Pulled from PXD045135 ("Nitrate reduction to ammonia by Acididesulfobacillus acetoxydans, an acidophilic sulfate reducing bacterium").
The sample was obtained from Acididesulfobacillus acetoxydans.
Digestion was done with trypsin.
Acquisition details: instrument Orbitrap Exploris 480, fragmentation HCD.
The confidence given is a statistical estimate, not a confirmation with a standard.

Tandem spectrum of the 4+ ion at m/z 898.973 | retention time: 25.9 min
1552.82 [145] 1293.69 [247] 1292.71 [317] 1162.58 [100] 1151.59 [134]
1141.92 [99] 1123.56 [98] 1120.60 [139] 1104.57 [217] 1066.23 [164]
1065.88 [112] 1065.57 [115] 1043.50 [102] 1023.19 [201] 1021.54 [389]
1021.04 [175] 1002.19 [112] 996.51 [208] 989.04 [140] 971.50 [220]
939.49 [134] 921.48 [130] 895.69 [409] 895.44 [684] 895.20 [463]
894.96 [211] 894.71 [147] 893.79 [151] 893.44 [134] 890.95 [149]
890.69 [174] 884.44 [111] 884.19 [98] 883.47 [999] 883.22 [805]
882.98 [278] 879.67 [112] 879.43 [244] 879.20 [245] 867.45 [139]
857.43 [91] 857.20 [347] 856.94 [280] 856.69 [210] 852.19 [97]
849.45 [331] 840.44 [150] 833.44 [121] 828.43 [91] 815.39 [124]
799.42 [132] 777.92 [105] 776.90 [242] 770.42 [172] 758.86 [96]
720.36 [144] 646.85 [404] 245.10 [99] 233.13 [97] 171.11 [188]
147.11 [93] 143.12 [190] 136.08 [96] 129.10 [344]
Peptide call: AVLDKM(ox)EAQLRPVETPM(ox)VPYPAKYITQASGEK
Match confidence: 0.90
Close rivals: n/a
PTMs: oxidation on M6 and oxidation on M17
Elemental formula: C159H258N40O50S2
Explained intensity: 55%
Cleavages seen: 10 of 31
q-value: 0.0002
Source protein: Uncharacterized protein (DEACI_1604, A0A8S0WXG5)
Residues: 2-33
Organism: Acididesulfobacillus acetoxydans
What each peak is: 129.10 = y1-18; 136.08 = immonium Y; 143.12 = a2; 147.11 = y1; 171.11 = b2; 646.85 = y12^2; 720.36 = y7; 776.90 = y14^2; 833.44 = y8; 840.44 = b15-18^2; 849.45 = b15^2; 857.43 = b8-17; 882.98 = parent-64^4; 883.22 = parent-64^4 13C; 883.47 = parent-64^4 13C2; 890.95 = y16-18^2; 894.71 = parent-17^4; 894.96 = parent-17^4 13C; 895.20 = parent-17^4 13C2; 939.49 = y17-18^2; 971.50 = b17^2; 996.51 = y9; 1021.04 = b18^2; 1021.54 = b18^2 13C; 1065.57 = y28^3; 1104.57 = y20-17^2; 1292.71 = y12; 1552.82 = y14